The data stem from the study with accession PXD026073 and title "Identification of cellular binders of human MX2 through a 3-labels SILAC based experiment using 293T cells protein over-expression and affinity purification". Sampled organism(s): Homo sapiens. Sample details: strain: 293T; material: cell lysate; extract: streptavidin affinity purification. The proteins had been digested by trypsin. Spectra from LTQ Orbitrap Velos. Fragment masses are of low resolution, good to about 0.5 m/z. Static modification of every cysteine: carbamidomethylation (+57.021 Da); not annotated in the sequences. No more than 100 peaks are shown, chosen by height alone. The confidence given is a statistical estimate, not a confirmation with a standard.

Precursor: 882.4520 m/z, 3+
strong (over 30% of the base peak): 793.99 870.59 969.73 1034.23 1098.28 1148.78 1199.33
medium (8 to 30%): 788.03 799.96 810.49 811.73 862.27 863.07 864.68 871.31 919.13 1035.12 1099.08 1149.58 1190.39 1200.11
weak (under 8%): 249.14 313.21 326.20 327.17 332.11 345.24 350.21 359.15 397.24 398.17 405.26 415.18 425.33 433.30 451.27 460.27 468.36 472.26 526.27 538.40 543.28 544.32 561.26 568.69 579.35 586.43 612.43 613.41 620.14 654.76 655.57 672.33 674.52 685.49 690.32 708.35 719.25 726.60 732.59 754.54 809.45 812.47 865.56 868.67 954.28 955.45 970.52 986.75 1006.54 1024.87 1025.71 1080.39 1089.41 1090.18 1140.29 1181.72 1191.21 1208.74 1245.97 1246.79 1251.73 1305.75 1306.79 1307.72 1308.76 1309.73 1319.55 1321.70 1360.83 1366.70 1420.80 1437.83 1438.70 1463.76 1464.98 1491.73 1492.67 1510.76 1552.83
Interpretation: TFTTQETITNAETAK(+8.01)EWFLQAAK(+8.01)
Chance of being right: 0.99
Modifications: a heavy SILAC label on K15 and a heavy SILAC label on K23; Elemental formula: C106[13C]12H181N25[15N]4O39; Share of listed intensity explained: 57%; Backbone bonds with an ion: 12 of 22; Organism: Homo sapiens; Precursor neutral mass: 2644.334 Da
Peak labels: y6+ 685.49, y7+ 871.31, y11++ 654.76, y15++ 862.27, y16++ 919.13, y17++ 969.73, y18++ 1034.23, y19++ 1098.28, y19+++ 732.59, y20++ 1148.78, y21++ 1199.33, y21+++ 799.96, b6+ 708.35, b7+ 809.45, b11+ 1208.74, b22++ 1245.97, y21-H2O+++ 793.99, b4-H2O+ 433.30, b5-H2O+ 561.26, b6-H2O+ 690.32, b9-NH3+ 1006.54